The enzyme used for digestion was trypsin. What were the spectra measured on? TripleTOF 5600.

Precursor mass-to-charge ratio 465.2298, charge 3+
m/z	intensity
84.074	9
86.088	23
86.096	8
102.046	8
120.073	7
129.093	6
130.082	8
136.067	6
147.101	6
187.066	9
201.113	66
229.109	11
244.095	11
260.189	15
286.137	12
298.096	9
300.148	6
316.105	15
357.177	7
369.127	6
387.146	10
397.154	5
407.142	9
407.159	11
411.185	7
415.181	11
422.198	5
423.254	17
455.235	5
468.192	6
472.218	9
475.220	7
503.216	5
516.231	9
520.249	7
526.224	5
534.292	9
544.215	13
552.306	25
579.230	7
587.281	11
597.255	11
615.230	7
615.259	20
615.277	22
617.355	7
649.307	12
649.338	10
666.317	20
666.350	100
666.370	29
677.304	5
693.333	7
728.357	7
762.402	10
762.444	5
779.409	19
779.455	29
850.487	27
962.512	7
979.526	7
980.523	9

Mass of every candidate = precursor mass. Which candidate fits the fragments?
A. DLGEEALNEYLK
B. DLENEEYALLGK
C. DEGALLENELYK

Answer: A
The b and y ions that match come to 9 for A, 0 for B and 4 for C.

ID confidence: almost certain, 99%
Peak identities: 86.10 is immonium L/I, 286.14 is b3, 357.18 is internal-LNE, 415.18 is b4, 423.25 is y3, 516.23 is a5, 526.22 is b5-H2O, 534.29 is y4-H2O, 544.22 is b5, 552.31 is y4, 597.26 is b6-H2O, 615.26 is b6, 649.31 is y5-NH3, 666.35 is y5, 728.36 is b7, 762.40 is y6-NH3, 979.53 is y8